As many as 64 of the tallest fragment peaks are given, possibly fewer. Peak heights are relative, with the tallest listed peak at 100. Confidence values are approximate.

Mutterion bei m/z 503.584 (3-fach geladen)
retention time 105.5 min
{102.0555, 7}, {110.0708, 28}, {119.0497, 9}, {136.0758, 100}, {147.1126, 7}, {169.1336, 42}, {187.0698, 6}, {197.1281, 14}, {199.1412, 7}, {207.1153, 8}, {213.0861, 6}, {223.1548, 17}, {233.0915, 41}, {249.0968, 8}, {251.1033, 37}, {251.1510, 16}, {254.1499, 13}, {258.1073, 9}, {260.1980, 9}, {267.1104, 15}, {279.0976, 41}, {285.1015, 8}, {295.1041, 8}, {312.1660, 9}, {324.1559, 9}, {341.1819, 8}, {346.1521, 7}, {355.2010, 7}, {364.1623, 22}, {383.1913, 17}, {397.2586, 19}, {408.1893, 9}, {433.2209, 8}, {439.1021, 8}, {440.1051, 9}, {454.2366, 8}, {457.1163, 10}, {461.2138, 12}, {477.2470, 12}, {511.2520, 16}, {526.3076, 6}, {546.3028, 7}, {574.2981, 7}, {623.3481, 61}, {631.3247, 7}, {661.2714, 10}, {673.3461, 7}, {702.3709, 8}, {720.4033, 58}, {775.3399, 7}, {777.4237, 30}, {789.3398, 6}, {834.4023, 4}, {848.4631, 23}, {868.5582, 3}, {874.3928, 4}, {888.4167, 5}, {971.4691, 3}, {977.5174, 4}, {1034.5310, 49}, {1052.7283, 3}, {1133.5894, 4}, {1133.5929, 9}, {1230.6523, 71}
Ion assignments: 147.1126 y1 +K; 260.1980 y2 +I; 397.2586 y3 +H; 526.3076 y4 +E; 623.3481 y5 +P; 720.4033 y6 +P; 777.4237 y7 +G; 848.4631 y8 +A; 977.5174 y9 +E; 1034.5310 y10 +G; 1133.5929 y11 +V; 1230.6523 y12 +P; 673.3461 y13²⁺ +D; 279.0976 b2 +YD; 661.2714 b6; 789.3398 b8 +AG; 251.1033 a2; 169.1336 PV-CO internal; 187.0698 GE internal; 197.1281 PV internal; 213.0861 DP internal; 223.1548 HI-CO internal; 249.0968 EH-H2O internal; 251.1510 HI internal; 254.1499 PVG internal; 258.1073 GEA internal; 267.1104 EH internal; 324.1559 PPE internal; 346.1521 PEH-H2O internal; 364.1623 PEH internal; 383.1913 PVGE internal; 461.2138 PPEH internal; 477.2470 PEHI internal; 511.2520 PVGEAG internal; 574.2981 PPEHI internal; 102.0555 E immonium; 110.0708 H immonium; 136.0758 Y immonium
Interpretation: YDPVGEAGPPEHIK (high)
Modifications: none
Molecular formula: C68H101N17O22
Monoisotopic mass: 1507.7307 Da
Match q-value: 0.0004

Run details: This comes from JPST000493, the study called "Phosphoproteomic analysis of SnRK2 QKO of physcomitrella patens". The study looks for phosphoproteins that act downstream of SnRK2 protein kinases in abscisic acid (ABA) signalling in the moss Physcomitrella patens. Phosphoproteomes of a SnRK2 quadruple knockout mutant were measured by label-free LC-MS/MS, presumably alongside wild type. The protein sample was treated with trypsin for digestion. Mass spectrometer used: TripleTOF 5600.